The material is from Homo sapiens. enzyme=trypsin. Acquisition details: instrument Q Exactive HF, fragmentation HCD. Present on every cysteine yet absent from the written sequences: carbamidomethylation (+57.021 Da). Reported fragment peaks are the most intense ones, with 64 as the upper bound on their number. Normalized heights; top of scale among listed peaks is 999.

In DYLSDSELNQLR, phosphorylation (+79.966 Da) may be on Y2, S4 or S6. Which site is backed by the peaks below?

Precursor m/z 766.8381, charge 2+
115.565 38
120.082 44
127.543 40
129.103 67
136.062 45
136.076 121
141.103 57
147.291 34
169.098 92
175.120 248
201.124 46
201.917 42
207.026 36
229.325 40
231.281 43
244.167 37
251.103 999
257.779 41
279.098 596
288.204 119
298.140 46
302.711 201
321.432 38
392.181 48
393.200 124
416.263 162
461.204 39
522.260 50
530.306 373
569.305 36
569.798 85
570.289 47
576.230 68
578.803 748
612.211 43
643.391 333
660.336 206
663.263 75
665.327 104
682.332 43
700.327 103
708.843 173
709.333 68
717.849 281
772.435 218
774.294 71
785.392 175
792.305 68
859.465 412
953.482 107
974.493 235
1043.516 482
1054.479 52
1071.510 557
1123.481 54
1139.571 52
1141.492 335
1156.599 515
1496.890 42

Site assignment: S4 (DYLS[+79.9663]DSELNQLR). The assignment to S4 agrees with b2 at 279.098, b3 at 392.181 and y9 at 1141.492, while the assignment to Y2 does not. The assignment to S4 agrees with y7 at 859.465 and y8 at 974.493, while the assignment to S6 does not.

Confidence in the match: almost certain, 99%
Marked peaks:
136.076,imm(Y)
175.120,y1
251.103,a2
279.098,b2
288.204,y2
392.181,b3
416.263,y3
461.204,b4-98
522.260,y9-98(2+)
530.306,y4
576.230,b5-98
578.803,y10-98(2+)
643.391,y5
660.336,y11-98(2+)
663.263,b6-98
717.849,precursor-98(2+)
772.435,y6
792.305,b7-98
859.465,y7
974.493,y8
1043.516,y9-98
1123.481,y9-18
1141.492,y9
1156.599,y10-98